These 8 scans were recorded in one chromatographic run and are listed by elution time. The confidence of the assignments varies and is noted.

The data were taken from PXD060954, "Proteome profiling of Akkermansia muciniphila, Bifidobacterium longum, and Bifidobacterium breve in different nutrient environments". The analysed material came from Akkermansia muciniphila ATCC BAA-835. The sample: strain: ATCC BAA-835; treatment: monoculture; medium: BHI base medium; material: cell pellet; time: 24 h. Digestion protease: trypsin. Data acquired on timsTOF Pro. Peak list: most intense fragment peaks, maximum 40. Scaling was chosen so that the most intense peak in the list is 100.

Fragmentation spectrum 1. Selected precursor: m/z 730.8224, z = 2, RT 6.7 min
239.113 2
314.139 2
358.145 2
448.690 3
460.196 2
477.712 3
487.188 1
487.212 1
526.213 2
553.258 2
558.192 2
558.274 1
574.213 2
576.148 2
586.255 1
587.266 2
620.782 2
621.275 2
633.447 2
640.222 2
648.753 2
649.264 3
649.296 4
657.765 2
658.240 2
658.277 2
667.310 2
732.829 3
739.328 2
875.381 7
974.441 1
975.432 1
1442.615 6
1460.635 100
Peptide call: YGHEVHC[+57.0215]VC[+57.0215]TAK, probability 90%
Taxon: Akkermansia muciniphila
Peaks accounted for: 875.381 = y7, 974.441 = y8, 620.782 = y10++, 649.296 = y11++, 358.145 = b3, 487.188 = b4, 586.255 = b5, 657.765 = b11++, 648.753 = b11-H2O++, 1460.635 = precursor

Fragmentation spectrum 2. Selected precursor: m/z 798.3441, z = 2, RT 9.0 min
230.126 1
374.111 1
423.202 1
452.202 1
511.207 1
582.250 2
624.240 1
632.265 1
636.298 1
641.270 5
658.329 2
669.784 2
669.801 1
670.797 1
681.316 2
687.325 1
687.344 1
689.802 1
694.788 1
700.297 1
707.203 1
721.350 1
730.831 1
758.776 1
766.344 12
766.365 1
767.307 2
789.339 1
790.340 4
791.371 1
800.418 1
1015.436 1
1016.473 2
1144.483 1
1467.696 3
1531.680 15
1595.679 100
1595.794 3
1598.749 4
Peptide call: AWGHEVTDM[+15.9949]GTM[+15.9949]TK, probability 90%
Taxon: Akkermansia muciniphila
Peaks accounted for: 700.297 = y6, 1015.436 = y9, 1144.483 = y10, 641.270 = y11++, 669.784 = y12++, 452.202 = b4, 636.298 = y6-CH4SO, 632.265 = y11-H2O++, 230.126 = a2, 766.344 = precursor-CH4SO++, 789.339 = precursor-H2O++, 1595.679 = precursor

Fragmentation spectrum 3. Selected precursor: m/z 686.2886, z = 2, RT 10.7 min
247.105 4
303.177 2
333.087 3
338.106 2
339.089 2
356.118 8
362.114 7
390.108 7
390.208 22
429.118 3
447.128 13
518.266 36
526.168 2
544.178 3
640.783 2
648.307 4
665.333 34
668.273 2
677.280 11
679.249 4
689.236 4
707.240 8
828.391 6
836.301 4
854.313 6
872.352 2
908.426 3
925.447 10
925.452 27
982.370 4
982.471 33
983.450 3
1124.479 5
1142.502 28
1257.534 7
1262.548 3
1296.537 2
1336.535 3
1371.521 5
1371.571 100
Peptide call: GGDC[+57.0215]GPYFQSQR, probability 99%
Taxon: Akkermansia muciniphila
Peaks accounted for: 303.177 = y2, 390.208 = y3, 518.266 = y4, 665.333 = y5, 828.391 = y6, 925.452 = y7, 982.471 = y8, 1142.502 = y9, 1257.534 = y10, 390.108 = b4, 447.128 = b5, 544.178 = b6, 707.240 = b7, 854.313 = b8, 982.370 = b9, 648.307 = y5-NH3, 908.426 = y7-NH3, 1124.479 = y9-H2O, 1296.537 = y11-H2O, 429.118 = b5-H2O, 526.168 = b6-H2O, 689.236 = b7-H2O, 836.301 = b8-H2O, 362.114 = a4, 679.249 = a7, 677.280 = precursor-H2O++, 1371.571 = precursor, 333.087 = int GDC[+57.0215]

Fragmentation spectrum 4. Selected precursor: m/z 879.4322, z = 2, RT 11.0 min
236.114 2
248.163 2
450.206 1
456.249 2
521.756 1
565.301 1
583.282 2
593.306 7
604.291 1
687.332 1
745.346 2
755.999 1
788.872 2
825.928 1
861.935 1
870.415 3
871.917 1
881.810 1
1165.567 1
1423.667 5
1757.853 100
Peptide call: AVVDAHPHTNYFASTK, probability 90%
Taxon: Akkermansia muciniphila
Peaks accounted for: 248.163 = y2, 1165.567 = y10, 583.282 = y10++, 687.332 = y12++, 456.249 = b5, 593.306 = b6, 521.756 = b10++, 1423.667 = b13, 870.415 = precursor-H2O++, 1757.853 = precursor

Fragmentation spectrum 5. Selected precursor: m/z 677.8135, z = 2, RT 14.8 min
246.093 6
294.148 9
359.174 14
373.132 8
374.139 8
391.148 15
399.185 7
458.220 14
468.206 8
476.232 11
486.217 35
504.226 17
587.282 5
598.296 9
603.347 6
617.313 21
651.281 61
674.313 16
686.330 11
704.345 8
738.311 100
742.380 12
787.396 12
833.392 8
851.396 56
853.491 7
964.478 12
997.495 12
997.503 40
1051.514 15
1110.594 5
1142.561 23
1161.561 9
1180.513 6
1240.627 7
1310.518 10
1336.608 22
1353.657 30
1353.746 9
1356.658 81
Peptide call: SSESLLSPEMM[+15.9949]K, probability 85%; or SSESLLSPEM[+15.9949]MK, probability 10%
Same sequence; the site is what is uncertain.
Taxon: Akkermansia muciniphila
Peaks accounted for for the leading candidate: 294.148 = y2, 651.281 = y5, 738.311 = y6, 851.396 = y7, 964.478 = y8, 1051.514 = y9, 391.148 = b4, 504.226 = b5, 617.313 = b6, 704.345 = b7, 587.282 = y5-CH4SO, 674.313 = y6-CH4SO, 787.396 = y7-CH4SO, 833.392 = y7-H2O, 373.132 = b4-H2O, 486.217 = b5-H2O, 686.330 = b7-H2O, 476.232 = a5

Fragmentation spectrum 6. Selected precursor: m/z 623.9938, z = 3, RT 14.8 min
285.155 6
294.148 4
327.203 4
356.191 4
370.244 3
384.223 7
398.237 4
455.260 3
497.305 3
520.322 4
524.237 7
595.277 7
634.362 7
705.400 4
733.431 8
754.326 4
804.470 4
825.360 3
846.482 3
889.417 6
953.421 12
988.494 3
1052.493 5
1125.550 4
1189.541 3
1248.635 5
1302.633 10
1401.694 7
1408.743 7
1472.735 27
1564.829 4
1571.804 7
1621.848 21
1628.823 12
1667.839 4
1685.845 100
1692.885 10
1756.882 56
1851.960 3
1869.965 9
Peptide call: LAGGVAVIHVGAATETEM[+15.9949]K, probability 99%
Taxon: Akkermansia muciniphila
Peaks accounted for: 294.148 = y2, 524.237 = y4, 754.326 = y6, 825.360 = y7, 953.421 = y9, 1052.493 = y10, 1189.541 = y11, 595.277 = y11++, 1302.633 = y12, 1401.694 = y13, 1472.735 = y14, 1571.804 = y15, 1628.823 = y16, 1685.845 = y17, 1756.882 = y18, 398.237 = b5, 889.417 = y9-CH4SO, 988.494 = y10-CH4SO, 1125.550 = y11-CH4SO, 1408.743 = y14-CH4SO, 1564.829 = y16-CH4SO, 1621.848 = y17-CH4SO, 1667.839 = y17-H2O, 1692.885 = y18-CH4SO, 370.244 = a5, 1869.965 = precursor, 285.155 = int AGGV, 327.203 = int GVAV

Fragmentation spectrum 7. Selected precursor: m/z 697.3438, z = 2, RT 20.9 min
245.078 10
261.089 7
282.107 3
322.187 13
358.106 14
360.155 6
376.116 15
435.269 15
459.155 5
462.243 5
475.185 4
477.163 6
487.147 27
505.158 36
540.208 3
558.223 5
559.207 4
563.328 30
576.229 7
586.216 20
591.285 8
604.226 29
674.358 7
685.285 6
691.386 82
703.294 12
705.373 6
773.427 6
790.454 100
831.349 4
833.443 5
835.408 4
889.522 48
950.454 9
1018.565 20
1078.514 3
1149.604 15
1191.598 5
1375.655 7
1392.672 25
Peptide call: EDMEVVQQIFR, probability 99%
Taxon: Akkermansia muciniphila
Peaks accounted for: 322.187 = y2, 435.269 = y3, 563.328 = y4, 691.386 = y5, 790.454 = y6, 889.522 = y7, 1018.565 = y8, 1149.604 = y9, 245.078 = b2, 376.116 = b3, 505.158 = b4, 604.226 = b5, 703.294 = b6, 831.349 = b7, 674.358 = y5-NH3, 773.427 = y6-NH3, 358.106 = b3-H2O, 487.147 = b4-H2O, 586.216 = b5-H2O, 685.285 = b6-H2O, 477.163 = a4, 576.229 = a5, 261.089 = int ME, 360.155 = int MEV, 475.185 = int DMEV

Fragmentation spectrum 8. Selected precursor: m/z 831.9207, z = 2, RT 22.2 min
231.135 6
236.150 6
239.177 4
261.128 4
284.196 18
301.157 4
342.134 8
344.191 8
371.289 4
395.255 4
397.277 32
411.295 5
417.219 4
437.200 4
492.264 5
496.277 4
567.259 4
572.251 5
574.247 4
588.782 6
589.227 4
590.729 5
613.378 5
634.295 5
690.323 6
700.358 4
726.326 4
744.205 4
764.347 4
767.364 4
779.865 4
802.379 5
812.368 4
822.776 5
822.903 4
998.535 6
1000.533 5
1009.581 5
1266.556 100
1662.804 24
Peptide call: AVLLPGDLSDEVFC[+57.0215]K, probability 60%; or other, probability 40%
Peaks accounted for: 1266.556 = y11, 690.323 = y12++, 284.196 = b3, 397.277 = b4, 822.903 = precursor-H2O++